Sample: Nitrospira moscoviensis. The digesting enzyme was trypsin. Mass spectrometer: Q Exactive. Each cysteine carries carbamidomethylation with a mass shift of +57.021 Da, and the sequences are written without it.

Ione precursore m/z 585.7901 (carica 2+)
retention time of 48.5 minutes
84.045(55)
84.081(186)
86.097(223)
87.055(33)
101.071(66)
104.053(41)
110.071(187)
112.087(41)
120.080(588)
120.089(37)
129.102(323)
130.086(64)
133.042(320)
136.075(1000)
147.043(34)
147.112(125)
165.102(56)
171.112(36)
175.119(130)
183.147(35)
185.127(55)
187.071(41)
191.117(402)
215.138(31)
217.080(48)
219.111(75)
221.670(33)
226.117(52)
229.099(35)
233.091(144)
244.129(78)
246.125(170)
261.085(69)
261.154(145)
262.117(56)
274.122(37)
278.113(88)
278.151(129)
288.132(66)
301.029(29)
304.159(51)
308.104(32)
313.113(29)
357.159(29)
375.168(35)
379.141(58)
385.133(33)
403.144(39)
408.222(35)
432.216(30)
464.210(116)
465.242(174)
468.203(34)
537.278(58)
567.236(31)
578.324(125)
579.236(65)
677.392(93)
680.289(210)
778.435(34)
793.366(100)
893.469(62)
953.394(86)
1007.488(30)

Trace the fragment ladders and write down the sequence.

Neutral mass 1169.566 Da (precursor m/z 585.7901, 2+).

Start at 19.018 (water plus a proton) and follow the y series from the C-terminus:
y1 147.112: +128.094 = K
y2 261.154: +114.042 = N
y3 408.222: +147.068 = F
y4 465.242: +57.020 = G
y5 578.324: +113.082 = L/I
y6 677.392: +99.068 = V
y7 778.435: +101.043 = T
y8 893.469: +115.034 = D
From the final y ion to the whole peptide (MH+): 277.10 = a gap that could be N + Y

These singly charged ions give only part of the sequence: [277.10 Da]DTVLGFNK. Each L may be isoleucine.

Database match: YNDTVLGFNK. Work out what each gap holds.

- YN: calculated 277.106, observed 277.10
Its calculated mass is 1169.572 Da, and the precursor gives 1169.566.

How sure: 99%
Ions assigned: y1 = 147.11; y2 = 261.15; y3 = 408.22; y4 = 465.24; y5 = 578.32; y6 = 677.39; y7 = 778.44; y8 = 893.47; b2 = 278.11; y1-H2O = 129.10; y1-NH3 = 130.09; y2-NH3 = 244.13; b2-NH3 = 261.09; int(LG) = 171.11; int(DT) = 217.08; int(FN) = 262.12; imm K-NH3 = 84.08; imm L/I = 86.10; imm N = 87.06; imm F = 120.08; imm Y = 136.08